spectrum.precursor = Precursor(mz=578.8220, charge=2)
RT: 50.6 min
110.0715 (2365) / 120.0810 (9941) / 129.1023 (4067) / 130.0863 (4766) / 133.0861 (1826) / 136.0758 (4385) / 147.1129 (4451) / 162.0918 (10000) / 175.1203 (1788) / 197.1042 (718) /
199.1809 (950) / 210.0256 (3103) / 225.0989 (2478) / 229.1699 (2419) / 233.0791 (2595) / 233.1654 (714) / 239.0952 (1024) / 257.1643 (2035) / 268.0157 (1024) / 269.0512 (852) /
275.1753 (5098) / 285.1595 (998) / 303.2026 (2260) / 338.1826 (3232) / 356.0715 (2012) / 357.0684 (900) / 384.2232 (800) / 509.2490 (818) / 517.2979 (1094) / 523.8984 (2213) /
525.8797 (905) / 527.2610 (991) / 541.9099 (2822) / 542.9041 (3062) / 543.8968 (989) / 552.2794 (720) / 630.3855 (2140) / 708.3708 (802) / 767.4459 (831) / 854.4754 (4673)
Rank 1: (+42.01)-FLSHLVDGVK
Reliability: 99%
Mods: acetylation on the N-terminus
Elemental formula: C54H85N13O15
Bonds covered: 6 of 9
Source protein: Exportin-7 (XPO7, Q9UIA9)
Organism: Homo sapiens
Order taken from the database: F1-L2, V6-D7, G8-V9
Peak annotations: 162.0918 is a_1, 120.0810 is imm F, 275.1753 is a_2, 130.0863 is y_1-NH3, 854.4754 is y_8, 147.1129 is y_1, 129.1023 is y_1-H2O, 338.1826 is internal-LSH, 225.0989 is internal-SH, 110.0715 is imm H, 303.2026 is y_3, 630.3855 is y_6, 517.2979 is y_5, 285.1595 is b_2-H2O, 527.2610 is b_4, 767.4459 is y_7, 509.2490 is b_4-H2O, 384.2232 is y_7^2, 197.1042 is internal-SH-CO

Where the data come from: Origin (species): Homo sapiens. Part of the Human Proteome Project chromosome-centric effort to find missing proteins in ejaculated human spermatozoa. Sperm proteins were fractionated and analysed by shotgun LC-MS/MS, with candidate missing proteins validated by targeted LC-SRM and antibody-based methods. Sample details: material: ejaculated spermatozoa. Enzyme: trypsin. Ion dissociation was performed by HCD.